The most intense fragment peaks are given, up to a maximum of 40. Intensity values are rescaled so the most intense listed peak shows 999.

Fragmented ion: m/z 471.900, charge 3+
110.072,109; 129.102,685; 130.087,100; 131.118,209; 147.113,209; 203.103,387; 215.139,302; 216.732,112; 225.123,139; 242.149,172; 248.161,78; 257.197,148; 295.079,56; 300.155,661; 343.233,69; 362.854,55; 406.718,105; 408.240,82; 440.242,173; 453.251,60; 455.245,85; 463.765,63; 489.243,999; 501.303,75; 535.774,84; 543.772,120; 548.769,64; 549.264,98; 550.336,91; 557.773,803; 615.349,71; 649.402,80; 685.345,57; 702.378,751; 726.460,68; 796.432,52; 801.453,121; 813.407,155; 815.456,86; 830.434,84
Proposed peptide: YRSIRGEDHPPS, fairly high
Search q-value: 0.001; From protein: Mediator of RNA polymerase II transcription subunit 10 (Med10, Q9CXU0); Location: 124-135; Order not fixed by the main ion series: Y1-D8, P11-S12
Peak labels:
y(2) 203.103
y(3) 300.155
b(8)++ 489.243
b(9)++ 557.773
b(9)-H2O++ 548.769
b(9)-NH3++ 549.264
imm. H 110.072

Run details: Taxonomy: Mus musculus. Sample details: strain: NRAS-mutated mouse melanoma cells; material: cultured melanoma cells; medium: HAM F-12 with 10% fetal bovine serum; extract: anti-ARAF immunoprecipitation, on-bead tryptic digest. Proteolytic enzyme: trypsin. For these measurements the instrument was Q Exactive HF-X and fragmentation was done by HCD.